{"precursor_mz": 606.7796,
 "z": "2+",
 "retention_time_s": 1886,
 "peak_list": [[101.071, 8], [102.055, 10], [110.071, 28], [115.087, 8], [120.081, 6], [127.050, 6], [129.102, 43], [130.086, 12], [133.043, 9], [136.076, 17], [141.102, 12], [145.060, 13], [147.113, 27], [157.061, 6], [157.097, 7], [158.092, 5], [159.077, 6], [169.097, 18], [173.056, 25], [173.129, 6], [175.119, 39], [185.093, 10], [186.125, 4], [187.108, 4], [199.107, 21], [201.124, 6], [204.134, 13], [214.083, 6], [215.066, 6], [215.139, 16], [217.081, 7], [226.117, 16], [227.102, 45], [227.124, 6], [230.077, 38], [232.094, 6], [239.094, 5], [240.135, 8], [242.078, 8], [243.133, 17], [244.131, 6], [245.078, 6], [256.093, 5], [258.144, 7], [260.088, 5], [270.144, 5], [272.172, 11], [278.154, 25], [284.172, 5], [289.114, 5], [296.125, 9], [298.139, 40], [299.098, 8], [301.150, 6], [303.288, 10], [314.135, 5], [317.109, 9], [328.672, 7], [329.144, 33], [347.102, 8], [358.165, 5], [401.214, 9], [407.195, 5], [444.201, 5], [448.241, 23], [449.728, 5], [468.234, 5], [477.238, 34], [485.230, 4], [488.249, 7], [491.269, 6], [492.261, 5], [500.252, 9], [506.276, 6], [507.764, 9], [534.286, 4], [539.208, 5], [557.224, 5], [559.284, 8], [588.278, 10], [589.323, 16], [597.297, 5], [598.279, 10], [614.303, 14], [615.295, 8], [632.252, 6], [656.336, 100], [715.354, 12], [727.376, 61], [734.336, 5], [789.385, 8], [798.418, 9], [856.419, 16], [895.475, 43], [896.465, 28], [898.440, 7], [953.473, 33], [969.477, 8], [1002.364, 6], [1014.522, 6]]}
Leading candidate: DGSPEAPASPER, 99%
Chemical formula: C49H77N15O21; Calculated monoisotopic mass: 1211.5418 Da; Mass error: +2.3 ppm; Explained intensity: 35%; Bonds covered: 9 of 11; Protein match: Microtubule-associated protein 2 (MAP2, P11137); Location: 1345-1356; Species: Homo sapiens; Precursor neutral mass: 1211.545 Da
What each peak is: imm. E = 102.055, a2 = 145.060, y1-NH3 = 158.092, b2 = 173.056, y1 = 175.119, a3 = 232.094, internal-APA = 240.135, b3-H2O = 242.078, b3 = 260.088, internal-SPE-H2O = 296.125, internal-PEA = 298.139, internal-SPE = 314.135, y6++ = 328.672, y3 = 401.214, y9-H2O++ = 468.234, y9++ = 477.238, y4 = 488.249, b6-H2O = 539.208, b6 = 557.224, y5 = 559.284, y6 = 656.336, y7 = 727.376, y8 = 856.419, y9 = 953.473

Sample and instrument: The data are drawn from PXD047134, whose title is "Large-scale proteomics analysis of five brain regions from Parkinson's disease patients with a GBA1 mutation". The sample was taken from Homo sapiens. Sample conditions: material: brain tissue; clinical group: idiopathic Parkinson's disease. Enzyme: trypsin. These are HCD spectra acquired on Q Exactive HF.